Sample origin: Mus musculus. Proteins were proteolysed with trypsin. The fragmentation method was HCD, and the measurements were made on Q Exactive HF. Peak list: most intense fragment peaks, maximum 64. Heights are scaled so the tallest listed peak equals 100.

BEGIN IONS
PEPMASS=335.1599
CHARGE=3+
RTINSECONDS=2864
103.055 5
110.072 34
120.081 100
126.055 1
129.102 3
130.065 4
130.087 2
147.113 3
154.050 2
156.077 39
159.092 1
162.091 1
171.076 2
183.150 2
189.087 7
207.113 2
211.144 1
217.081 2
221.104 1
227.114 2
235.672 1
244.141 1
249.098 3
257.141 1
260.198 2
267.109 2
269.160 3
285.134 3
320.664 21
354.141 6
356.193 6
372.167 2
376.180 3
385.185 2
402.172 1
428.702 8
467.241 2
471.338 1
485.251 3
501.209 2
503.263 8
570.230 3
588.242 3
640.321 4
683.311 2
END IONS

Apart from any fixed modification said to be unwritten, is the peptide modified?
Negative.

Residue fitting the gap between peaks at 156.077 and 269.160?
The residue mass of leucine or isoleucine (L/I) is 113.084, which matches the gap of 113.083.

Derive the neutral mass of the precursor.
1002.458 Da, from (m/z − 1.00728) × 3.

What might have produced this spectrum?
FSEHFSIH
Match confidence: high

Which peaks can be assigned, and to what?
  156.08 y1
  269.16 y2
  356.19 y3
  503.26 y4
  640.32 y5
  320.66 y5 2+
  385.19 y6 2+
  428.70 y7 2+
  501.21 b4
  485.25 y4-H2O
  376.18 y6-H2O 2+
  207.11 a2
  189.09 int. SE-CO
  217.08 int. SE
  249.10 int. EH-H2O
  257.14 int. HF-CO
  267.11 int. EH
  285.13 int. HF
  354.14 int. SEH
  372.17 int. HFS
  110.07 imm(H)
  120.08 imm(F)

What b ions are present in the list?
b4.